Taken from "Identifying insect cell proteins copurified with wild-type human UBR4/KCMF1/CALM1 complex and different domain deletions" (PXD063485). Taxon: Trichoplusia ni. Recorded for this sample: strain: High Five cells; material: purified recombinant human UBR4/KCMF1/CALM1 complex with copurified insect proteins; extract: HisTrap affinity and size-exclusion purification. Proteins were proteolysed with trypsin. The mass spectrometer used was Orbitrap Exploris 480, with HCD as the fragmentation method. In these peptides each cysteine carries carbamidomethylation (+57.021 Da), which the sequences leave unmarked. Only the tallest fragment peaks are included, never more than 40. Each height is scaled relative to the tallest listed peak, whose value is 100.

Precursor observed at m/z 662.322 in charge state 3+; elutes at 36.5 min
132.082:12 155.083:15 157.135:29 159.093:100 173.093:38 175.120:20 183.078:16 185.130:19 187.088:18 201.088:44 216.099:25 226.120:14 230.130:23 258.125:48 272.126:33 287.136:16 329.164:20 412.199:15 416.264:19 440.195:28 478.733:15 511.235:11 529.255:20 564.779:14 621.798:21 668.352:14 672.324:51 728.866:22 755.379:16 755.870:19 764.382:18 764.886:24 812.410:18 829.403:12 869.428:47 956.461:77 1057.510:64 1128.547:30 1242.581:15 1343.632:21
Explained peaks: int(AI-CO) at 157.14; W immonium at 159.09; a2 at 173.09; y1 at 175.12; b2-H2O at 183.08; int(AI) at 185.13; b2 at 201.09; int(TN) at 216.10; int(AW-CO) at 230.13; int(AW) at 258.13; b3 at 272.13; int(TNA) at 287.14; int(AAW) at 329.16; y3 at 416.26; b4-H2O at 440.20; y9++ at 478.73; b5-H2O at 511.24; y10++ at 529.26; y11++ at 564.78; y12++ at 621.80; y5 at 668.35; y13++ at 672.32; y14++ at 728.87; y6 at 755.38; y15-NH3++ at 755.87; y15++ at 764.38; y15++ M+1 at 764.89; y7 at 812.41; y8 at 869.43; y9 at 956.46; y10 at 1057.51; y11 at 1128.55; y12 at 1242.58; y13 at 1343.63
Call: EAAWAITNATSGGSHDQIR - 99%
Calculated monoisotopic mass: 1983.9399 Da | Explained intensity: 92% | Cleavages seen: 15 of 18 | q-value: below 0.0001 | Protein's organism: Trichoplusia ni | Neutral mass: 1983.944 Da